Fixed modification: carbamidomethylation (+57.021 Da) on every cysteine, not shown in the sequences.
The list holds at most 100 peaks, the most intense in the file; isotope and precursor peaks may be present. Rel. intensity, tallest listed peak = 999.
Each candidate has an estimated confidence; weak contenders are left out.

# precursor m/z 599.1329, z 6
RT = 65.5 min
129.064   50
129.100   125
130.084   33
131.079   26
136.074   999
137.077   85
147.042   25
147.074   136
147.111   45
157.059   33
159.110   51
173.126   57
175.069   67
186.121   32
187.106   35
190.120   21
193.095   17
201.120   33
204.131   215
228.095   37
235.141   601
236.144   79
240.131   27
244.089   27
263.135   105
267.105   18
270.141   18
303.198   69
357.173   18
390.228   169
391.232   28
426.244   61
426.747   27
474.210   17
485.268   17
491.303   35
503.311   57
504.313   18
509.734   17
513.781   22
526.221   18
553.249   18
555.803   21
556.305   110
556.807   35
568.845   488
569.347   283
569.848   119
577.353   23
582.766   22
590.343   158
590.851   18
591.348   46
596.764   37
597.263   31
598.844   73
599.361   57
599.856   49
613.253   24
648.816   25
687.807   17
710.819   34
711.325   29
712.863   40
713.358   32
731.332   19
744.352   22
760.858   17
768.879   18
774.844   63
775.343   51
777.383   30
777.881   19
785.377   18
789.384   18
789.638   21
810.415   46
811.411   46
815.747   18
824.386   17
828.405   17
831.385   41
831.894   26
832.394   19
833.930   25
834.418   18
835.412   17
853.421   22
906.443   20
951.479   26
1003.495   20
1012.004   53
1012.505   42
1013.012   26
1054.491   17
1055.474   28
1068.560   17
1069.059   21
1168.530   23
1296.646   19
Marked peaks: 147.111 [y1]; 204.131 [y2]; 303.198 [y3]; 390.228 [y4]; 503.311 [y5]; 590.343 [y6]; 810.415 [y8]; 1054.491 [y10]; 1168.530 [y11]; 648.816 [y12++]; 712.863 [y13++]; 777.383 [y14++]; 833.930 [y15++]; 1012.004 [y18++]; 951.479 [y26+++]; 263.135 [b2]; 129.100 [y1-H2O]; 130.084 [y1-NH3]; 186.121 [y2-H2O]; 187.106 [y2-NH3]; 1003.495 [y18-NH3++]; 235.141 [a2]; 147.074 [internal SS-CO]; 157.059 [internal SS-H2O]; 173.126 [internal SL-CO]; 175.069 [internal SS]; 201.120 [internal SL]; 244.089 [internal DQ]; 267.105 [internal EH]; 357.173 [internal IDQ]; 136.074 [imm. Y]; 137.077 [imm. Y isotope]; 236.144 [a2 isotope]; 391.232 [y4 isotope]; 504.313 [y5 isotope]; 591.348 [y6 isotope]; 713.358 [y13++ isotope]; 777.881 [y14++ isotope]; 811.411 [y8 isotope]; 1012.505 [y18++ isotope]; 1013.012 [y18++ 2nd isotope]
Assignment: YVSSATEHSAIGNHIDQLIEKKNEDGYSLSVGK [99%]
Elemental formula: C155H245N43O55; Mass error: -4.4 ppm; Backbone bonds with an ion: 16 of 32

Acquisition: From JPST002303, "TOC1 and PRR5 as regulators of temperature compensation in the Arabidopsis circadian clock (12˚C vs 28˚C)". The biological material was derived from Arabidopsis thaliana. Protein cleavage by trypsin. The spectra come from Orbitrap Exploris 480, and fragmentation was by HCD.